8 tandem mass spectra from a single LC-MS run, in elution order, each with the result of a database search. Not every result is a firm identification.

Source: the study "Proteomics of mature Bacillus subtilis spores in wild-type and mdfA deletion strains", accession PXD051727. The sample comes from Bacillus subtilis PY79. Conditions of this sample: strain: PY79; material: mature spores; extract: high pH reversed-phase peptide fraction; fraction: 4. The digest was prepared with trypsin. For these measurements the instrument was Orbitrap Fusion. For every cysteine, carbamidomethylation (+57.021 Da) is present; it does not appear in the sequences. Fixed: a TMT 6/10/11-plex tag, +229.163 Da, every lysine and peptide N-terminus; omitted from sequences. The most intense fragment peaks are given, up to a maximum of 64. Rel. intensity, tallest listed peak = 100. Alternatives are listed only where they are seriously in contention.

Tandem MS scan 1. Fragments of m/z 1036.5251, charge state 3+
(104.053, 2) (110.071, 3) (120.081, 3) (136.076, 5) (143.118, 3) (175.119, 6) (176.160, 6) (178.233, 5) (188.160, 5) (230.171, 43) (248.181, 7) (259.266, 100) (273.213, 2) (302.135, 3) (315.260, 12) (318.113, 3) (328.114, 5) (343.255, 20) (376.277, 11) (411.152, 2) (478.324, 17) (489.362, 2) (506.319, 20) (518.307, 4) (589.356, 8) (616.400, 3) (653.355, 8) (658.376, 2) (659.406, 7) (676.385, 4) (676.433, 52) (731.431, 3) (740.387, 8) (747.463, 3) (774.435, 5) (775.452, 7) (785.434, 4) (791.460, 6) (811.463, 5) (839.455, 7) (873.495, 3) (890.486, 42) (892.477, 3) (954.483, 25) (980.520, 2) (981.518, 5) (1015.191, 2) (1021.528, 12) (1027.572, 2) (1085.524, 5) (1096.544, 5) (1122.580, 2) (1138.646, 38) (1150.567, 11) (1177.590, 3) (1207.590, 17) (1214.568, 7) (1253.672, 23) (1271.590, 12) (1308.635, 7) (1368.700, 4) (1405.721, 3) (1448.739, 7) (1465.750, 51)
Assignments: y4 = 676.433; y11 = 1465.750; intact tag = 230.171; b6-CH4SO = 890.486; y8 = 1138.646; b6 = 954.483; y9 = 1253.672; b1 = 343.255; b2 = 506.319; b9-CH4SO = 1207.590; a2 = 478.324; a1 = 315.260; b9 = 1271.590; b7-CH4SO = 1021.528; b8-CH4SO = 1150.567; b3-CH4SO = 589.356; b3 = 653.355; b4 = 740.387; y11-NH3 = 1448.739; b5-CH4SO = 775.452; y4-NH3 = 659.406; b8 = 1214.568; b5 = 839.455; y1 = 175.119; y5 = 791.460; b7 = 1085.524; a5 = 811.463; imm(Y) = 136.076; internal PDD = 328.114; y5-NH3 = 774.435; y10 = 1368.700; b4-CH4SO = 676.385; internal SVD = 302.135; y6-NH3 = 873.495; imm(F) = 120.081; internal MEG = 318.113; imm(M) = 104.053
Putative IDs: {"LYM[+15.9949]SVDMEGISGLPDDTFVDSGKR at M+1": "99%"}

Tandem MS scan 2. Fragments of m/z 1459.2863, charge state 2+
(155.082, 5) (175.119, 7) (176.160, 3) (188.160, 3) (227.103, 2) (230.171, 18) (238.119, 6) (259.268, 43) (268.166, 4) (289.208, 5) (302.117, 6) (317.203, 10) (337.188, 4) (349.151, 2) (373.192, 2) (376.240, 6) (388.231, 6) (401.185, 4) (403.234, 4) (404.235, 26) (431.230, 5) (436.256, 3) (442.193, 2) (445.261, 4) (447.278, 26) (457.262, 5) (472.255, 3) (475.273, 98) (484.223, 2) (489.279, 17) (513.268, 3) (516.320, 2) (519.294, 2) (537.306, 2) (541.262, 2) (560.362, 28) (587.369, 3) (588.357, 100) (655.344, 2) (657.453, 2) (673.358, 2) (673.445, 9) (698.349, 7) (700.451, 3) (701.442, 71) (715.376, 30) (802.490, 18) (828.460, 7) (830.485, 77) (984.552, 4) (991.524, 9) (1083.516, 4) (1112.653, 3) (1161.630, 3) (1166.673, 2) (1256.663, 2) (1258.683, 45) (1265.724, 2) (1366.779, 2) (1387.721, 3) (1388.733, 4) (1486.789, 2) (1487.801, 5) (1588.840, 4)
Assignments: b4 = 588.357; b3 = 475.273; b6 = 830.485; b5 = 701.442; y12 = 1258.683; y7 = 715.376; a4 = 560.362; b2 = 404.235; a3 = 447.278; intact tag = 230.171; a6 = 802.490; y5 = 489.279; b1 = 317.203; y9 = 991.524; a5 = 673.445; y1 = 175.119; y7-NH3 = 698.349; y8 = 828.460; y4 = 388.231; internal PGM[+15.9949] = 302.117; a2 = 376.240; b3-H2O = 457.262; internal PGIY = 431.230; internal PG = 155.082; y14 M+1 = 1487.801; a1 = 289.208; internal PGI = 268.166; y13 M+1 = 1388.733; internal PGM[+15.9949]V = 401.185; b8 = 984.552; y13 = 1387.721; y11 = 1161.630; y5-NH3 = 472.255; b12-CH4SO = 1366.779; b10-CH4SO = 1166.673; internal EP = 227.103; y14 = 1486.789; internal PETGG = 442.193; internal PETGGV = 541.262
Putative IDs: {"SSAILEPGM[+15.9949]VVTVEPGIYIPETGGVR at M+1": "99%"}

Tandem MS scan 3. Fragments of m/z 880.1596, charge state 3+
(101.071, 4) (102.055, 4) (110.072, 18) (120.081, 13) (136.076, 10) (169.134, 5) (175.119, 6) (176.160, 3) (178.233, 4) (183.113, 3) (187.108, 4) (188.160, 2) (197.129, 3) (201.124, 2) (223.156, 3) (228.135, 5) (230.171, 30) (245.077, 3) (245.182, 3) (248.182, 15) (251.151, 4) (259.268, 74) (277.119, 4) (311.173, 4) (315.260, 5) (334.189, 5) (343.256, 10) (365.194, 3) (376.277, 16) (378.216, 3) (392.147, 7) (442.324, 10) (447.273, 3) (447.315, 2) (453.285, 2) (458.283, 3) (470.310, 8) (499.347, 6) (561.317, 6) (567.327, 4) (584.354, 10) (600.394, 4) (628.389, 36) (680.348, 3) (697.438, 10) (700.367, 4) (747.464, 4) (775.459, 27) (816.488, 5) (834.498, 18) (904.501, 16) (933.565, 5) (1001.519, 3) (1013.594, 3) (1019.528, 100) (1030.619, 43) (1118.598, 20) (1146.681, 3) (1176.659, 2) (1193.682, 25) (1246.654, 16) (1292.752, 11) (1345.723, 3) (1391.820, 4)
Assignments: b7 = 1019.528; y9 = 1030.619; b4 = 628.389; intact tag = 230.171; b5 = 775.459; y10 = 1193.682; b8 = 1118.598; y7 = 834.498; imm(H) = 110.072; b6 = 904.501; b9 = 1246.654; imm(F) = 120.081; y11 = 1292.752; y6 = 697.438; b2 = 442.324; imm(Y) = 136.076; b1 = 343.256; y5 = 584.354; y4 = 470.310; internal FED = 392.147; y1 = 175.119; b3 = 499.347; internal PVHLN = 561.317; y8 = 933.565; internal PVH = 334.189; internal VQ = 228.135; internal PV-CO = 169.134; a1 = 315.260; internal NPV = 311.173; imm(Q) = 101.071; internal HL = 251.151; imm(E) = 102.055; y5-NH3 = 567.327; a4 = 600.394; y12 = 1391.820; a5 = 747.464; internal EF = 277.119; internal PV = 197.129; internal PVHL = 447.273; b7-H2O = 1001.519; y9-NH3 = 1013.594; internal ED = 245.077; b10 = 1345.723; internal HLN = 365.194; internal HL-CO = 223.156; y10-NH3 = 1176.659; y4-NH3 = 453.285
Putative IDs: {"IVGEFEDVQVVYPVHLNPVVR at M+1": "99%"}

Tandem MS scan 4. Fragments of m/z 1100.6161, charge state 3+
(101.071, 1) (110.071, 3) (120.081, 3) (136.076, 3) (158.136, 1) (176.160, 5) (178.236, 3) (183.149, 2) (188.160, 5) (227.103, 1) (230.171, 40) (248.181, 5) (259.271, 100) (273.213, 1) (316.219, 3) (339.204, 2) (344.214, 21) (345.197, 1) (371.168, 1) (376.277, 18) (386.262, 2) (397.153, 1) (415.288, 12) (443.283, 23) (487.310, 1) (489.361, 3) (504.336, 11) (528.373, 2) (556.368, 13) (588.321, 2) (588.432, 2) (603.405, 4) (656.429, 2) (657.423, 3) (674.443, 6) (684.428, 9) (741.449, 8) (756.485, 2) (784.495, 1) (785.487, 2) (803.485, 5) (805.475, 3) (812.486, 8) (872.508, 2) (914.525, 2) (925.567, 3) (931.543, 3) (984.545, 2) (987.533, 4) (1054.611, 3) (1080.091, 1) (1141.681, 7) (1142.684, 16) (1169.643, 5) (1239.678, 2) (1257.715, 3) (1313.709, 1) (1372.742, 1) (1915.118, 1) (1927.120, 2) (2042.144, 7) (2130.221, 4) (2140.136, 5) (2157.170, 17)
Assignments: intact tag = 230.171; b2 = 443.283; b1 = 344.214; y1 = 376.277; y8 M+1 = 1142.684; b3 = 556.368; a2 = 415.288; y2 = 504.336; b4 = 684.428; b6 = 812.486; b5 = 741.449; y8 = 1141.681; y4 = 674.443; b9 = 1169.643; y5 = 803.485; y3 = 603.405; y6 = 931.543; a1 = 316.219; b7 = 925.567; b8 = 1054.611; a3 = 528.373; internal KDD = 588.321; y9-NH3 = 1239.678; y6-NH3 = 914.525; internal PLQ = 339.204; y4-H2O = 656.429; a6 = 784.495; y2-NH3 = 487.310; imm(Q) = 101.071
Putative IDs: {"NVIQGALEDAGSALKDDPLQEAVQK at M+3": "98%"}

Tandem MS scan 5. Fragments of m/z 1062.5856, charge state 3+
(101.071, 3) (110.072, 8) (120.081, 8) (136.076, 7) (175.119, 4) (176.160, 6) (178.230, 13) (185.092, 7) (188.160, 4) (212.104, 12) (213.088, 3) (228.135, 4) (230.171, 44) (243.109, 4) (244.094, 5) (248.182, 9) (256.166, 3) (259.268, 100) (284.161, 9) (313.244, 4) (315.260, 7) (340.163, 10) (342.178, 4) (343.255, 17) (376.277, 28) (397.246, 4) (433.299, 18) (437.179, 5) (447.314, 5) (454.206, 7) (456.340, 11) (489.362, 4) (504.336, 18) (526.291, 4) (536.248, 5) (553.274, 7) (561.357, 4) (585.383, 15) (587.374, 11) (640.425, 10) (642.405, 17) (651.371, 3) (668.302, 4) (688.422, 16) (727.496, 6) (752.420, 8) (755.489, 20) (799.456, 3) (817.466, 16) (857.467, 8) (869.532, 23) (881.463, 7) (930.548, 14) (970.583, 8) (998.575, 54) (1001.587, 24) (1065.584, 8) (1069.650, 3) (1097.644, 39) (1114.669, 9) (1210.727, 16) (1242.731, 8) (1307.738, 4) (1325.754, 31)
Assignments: b7 = 998.575; intact tag = 230.171; b8 = 1097.644; b10 = 1325.754; y1 = 376.277; y8-CH4SO = 1001.587; b6 = 869.532; b5 = 755.489; y3 = 504.336; y2 = 433.299; b1 = 343.255; b4 = 642.405; b9 = 1210.727; y6-CH4SO = 817.466; y5-CH4SO = 688.422; b3 = 585.383; y7-CH4SO = 930.548; internal PN = 212.104; b2 = 456.340; y4-CH4SO = 587.374; internal PNQ = 340.163; y9-CH4SO = 1114.669; y5 = 752.420; a7 = 970.583; y10-CH4SO = 1242.731; y8 = 1065.584; internal PNQN = 454.206; y6 = 881.463; a1 = 315.260; internal DP-CO = 185.092; internal PNQNV = 553.274; a5 = 727.496; internal NE = 244.094; internal LN = 228.135; internal NQ = 243.109; b10-H2O = 1307.738; internal QNV = 342.178; internal DP = 213.088; imm(Q) = 101.071; y4 = 651.371; a8 = 1069.650
Putative IDs: {"IIEGLNEVIDPNQNVQIALETM[+15.9949]AGK at M+2": "90%"}

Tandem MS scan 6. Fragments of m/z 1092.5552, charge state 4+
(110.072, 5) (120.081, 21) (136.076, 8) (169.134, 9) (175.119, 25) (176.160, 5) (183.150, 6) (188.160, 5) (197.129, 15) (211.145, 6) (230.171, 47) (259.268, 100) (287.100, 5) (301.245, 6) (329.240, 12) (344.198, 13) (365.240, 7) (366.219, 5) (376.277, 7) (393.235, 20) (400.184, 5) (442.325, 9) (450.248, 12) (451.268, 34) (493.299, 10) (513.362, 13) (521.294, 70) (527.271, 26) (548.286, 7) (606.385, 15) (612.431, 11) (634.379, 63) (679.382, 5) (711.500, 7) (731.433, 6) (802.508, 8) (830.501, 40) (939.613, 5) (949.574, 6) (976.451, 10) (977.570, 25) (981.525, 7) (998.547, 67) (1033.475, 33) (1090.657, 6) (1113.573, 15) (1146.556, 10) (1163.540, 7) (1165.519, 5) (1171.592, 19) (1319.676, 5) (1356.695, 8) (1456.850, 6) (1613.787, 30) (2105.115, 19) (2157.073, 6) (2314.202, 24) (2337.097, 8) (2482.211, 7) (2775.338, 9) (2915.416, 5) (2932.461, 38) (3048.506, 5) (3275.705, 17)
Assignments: b2 = 521.294; y7 = 998.547; b3 = 634.379; intact tag = 230.171; b5 = 830.501; y23 = 2932.461; y3 = 451.268; y13 = 1613.787; y1 = 175.119; b6 = 977.570; y17 = 2314.202; imm(F) = 120.081; b1 = 393.235; a3 = 606.385; internal PV = 197.129; y8 = 1113.573; internal PVF = 344.198; a2 = 493.299; internal PV-CO = 169.134; imm(Y) = 136.076; a5 = 802.508; y4-H2O = 548.286; a1 = 365.240; y7-NH3 = 981.525; b4 = 731.433; a6 = 949.574; b7 = 1090.657; internal LP = 211.145; internal LP-CO = 183.150; y23-NH3 = 2915.416; y5 = 679.382
Putative IDs: {"YQLPVFITEN[+0.9840]GLGEFDKVEDGTVQDDYRIDYLR": "85%"}

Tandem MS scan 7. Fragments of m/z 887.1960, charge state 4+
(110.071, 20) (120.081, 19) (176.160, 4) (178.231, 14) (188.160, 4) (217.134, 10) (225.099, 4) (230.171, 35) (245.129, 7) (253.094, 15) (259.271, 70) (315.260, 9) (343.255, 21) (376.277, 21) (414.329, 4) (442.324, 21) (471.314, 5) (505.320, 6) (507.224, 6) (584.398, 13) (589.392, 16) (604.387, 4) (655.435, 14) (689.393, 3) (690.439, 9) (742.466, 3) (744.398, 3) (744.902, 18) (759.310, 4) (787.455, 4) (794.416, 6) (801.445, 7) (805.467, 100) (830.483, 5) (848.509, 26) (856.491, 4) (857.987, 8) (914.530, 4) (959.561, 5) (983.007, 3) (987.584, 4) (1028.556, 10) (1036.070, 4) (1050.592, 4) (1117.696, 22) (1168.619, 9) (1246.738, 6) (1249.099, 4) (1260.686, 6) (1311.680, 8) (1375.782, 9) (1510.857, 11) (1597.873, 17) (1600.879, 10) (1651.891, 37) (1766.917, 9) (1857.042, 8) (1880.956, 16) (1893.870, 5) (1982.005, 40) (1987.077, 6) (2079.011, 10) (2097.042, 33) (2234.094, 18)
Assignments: b5 = 805.467; y14 = 1982.005; y11 = 1651.891; intact tag = 230.171; y15 = 2097.042; y5 = 848.509; y7 = 1117.696; b2 = 442.324; y1 = 376.277; b1 = 343.255; imm(H) = 110.071; imm(F) = 120.081; y16 = 2234.094; y10-NH3^2 M+1 = 744.902; b3 = 589.392; y13 = 1880.956; internal DH = 253.094; internal PF-CO = 217.134; y15-H2O = 2079.011; y9 = 1375.782; y12 = 1766.917; a1 = 315.260; b4 = 690.439; b9 = 1311.680; internal PF = 245.129; y2 = 505.320; y8 = 1246.738; internal DPFF = 507.224; internal PFFDHD = 759.310; y6-NH3 = 987.584; internal DH-CO = 225.099; y3 = 604.387; a2 = 414.329; b5-H2O = 787.455; y10-NH3^2 = 744.398
Putative IDs: {"LVFTDPFFDHDTNDFEEELRPFVEK at M+1": "90%", "LVFTDPFFDHDTN[+0.9840]DFEEELRPFVEK": "10%"}

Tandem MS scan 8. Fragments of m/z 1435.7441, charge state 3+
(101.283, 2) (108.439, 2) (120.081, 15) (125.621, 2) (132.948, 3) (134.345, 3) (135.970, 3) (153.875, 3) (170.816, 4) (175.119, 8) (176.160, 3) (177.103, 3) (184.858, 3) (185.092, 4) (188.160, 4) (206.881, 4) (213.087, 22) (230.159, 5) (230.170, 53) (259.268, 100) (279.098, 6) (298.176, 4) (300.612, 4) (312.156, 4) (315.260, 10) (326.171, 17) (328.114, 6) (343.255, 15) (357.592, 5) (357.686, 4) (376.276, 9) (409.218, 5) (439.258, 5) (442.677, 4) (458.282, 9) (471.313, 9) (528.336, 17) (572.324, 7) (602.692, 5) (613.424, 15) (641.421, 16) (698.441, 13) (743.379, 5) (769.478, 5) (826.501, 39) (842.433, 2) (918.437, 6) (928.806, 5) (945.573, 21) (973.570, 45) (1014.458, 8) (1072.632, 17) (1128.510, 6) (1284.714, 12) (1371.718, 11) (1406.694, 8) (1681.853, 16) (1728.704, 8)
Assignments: intact tag = 230.170; b8 = 973.570; b7 = 826.501; internal PD = 213.087; a8 = 945.573; b3 = 528.336; internal PDI = 326.171; b9 = 1072.632; b4 = 641.421; a4 = 613.424; b1 = 343.255; imm(F) = 120.081; b5 = 698.441; b11 = 1284.714; a1 = 315.260; b2 = 471.313; y8 = 1014.458; y1 = 175.119; y9 = 1128.510; internal YD = 279.098; b6 = 769.478; y10^2 = 743.379; y3 = 409.218; internal PDIL = 439.258; internal VPD = 312.156; internal PD-CO = 185.092
Putative IDs: {"IQGIGAGFVPDILN[+0.9840]TEVYDEIFPVKNEEAFEYAR at M+2": "60%", "IQGIGAGFVPDILNTEVYDEIFPVKNEEAFEYAR at M+3": "25%"}